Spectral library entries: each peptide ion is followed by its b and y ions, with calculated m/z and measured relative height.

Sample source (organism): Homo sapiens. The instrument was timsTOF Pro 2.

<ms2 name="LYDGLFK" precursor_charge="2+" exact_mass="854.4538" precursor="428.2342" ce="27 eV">
<mz>742.38 579.31 562.29 464.29 449.20 407.27 294.18</mz>
<y>393 432 71 999 380 316 528</y>
<assignment>"y6" "y5" "b5" "y4" "b4" "y3" "y2"</assignment>
</ms2>

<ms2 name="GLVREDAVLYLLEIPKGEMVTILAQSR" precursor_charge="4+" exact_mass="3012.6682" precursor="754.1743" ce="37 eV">
<mz>1584.90 1471.82 1376.77 1229.69 1204.64 1164.14 1116.60 1113.61 1064.08 1031.07 998.56 953.54 949.54 893.00 887.53 841.48 840.46 836.46 788.46 771.94 741.39 736.41 715.40 687.41 671.89 670.35 615.35 574.33 558.81 477.27 461.25 420.73 390.21 262.15</mz>
<y>136 40 73 77 37 81 132 88 143 162 264 239 173 165 37 173 272 103 184 37 129 73 272 121 140 143 298 999 88 132 356 195 279 228</y>
<assignment>"b14" "b13" "b25(2+)" "b11" "y11" "b21(2+)" "b10" "b20(2+)" "b19(2+)" "y18(2+)" "b18(2+)" "b9" "y17(2+)" "y16(2+)" "y8" "b15(2+)" "b8" "y15(2+)" "y7" "y14(2+)" "b7" "b13(2+)" "y13(2+)" "y6" "b12(2+)" "b6" "b11(2+)" "y5" "b10(2+)" "b9(2+)" "y4" "b8(2+)" "y3" "y2"</assignment>
</ms2>

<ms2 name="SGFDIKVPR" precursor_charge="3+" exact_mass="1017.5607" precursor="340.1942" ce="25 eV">
<mz>727.45 612.42 499.34 407.16 371.24 272.17</mz>
<y>285 414 143 143 999 828</y>
<assignment>"y6" "y5" "y4" "b4" "y3" "y2"</assignment>
</ms2>